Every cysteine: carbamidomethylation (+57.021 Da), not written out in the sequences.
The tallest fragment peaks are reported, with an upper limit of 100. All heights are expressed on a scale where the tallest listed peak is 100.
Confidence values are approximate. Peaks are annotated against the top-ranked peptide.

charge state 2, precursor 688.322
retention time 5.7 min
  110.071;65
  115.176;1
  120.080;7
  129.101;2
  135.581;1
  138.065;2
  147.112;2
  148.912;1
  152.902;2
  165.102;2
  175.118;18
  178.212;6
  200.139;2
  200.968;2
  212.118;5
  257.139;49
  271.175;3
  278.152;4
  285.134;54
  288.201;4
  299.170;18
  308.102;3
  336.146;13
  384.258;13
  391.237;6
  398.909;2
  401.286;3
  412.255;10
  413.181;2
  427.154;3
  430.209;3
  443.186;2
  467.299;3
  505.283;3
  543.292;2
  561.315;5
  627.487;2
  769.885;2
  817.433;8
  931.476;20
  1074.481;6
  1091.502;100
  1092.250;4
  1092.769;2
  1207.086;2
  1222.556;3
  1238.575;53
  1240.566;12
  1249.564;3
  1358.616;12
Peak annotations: 1091.502 -> y(8), 110.071 -> Imm-H, 285.134 -> b(2), 1238.575 -> y(9), 257.139 -> a(2), 931.476 -> y(7), 175.118 -> y(1), 384.258 -> y(3)-NH3, 817.433 -> y(6), 120.080 -> Imm-F, 1074.481 -> y(8)-NH3, 561.315 -> y(4), 288.201 -> y(2), 401.286 -> y(3), 271.175 -> y(2)-NH3, 427.154 -> b(3)-H2O
Plausible peptides:
1. HFCNQQCLLR (99%)
Modifications: only the fixed ones; Formula: C57H90N20O16S2; Calculated monoisotopic mass: 1374.6285 Da; Bond coverage: 8 of 9; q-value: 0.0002; Residues whose order the peaks leave open: none

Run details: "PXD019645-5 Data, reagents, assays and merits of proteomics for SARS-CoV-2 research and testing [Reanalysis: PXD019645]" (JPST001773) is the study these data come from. The protease here was trypsin. Acquisition instrument: Orbitrap Fusion Lumos.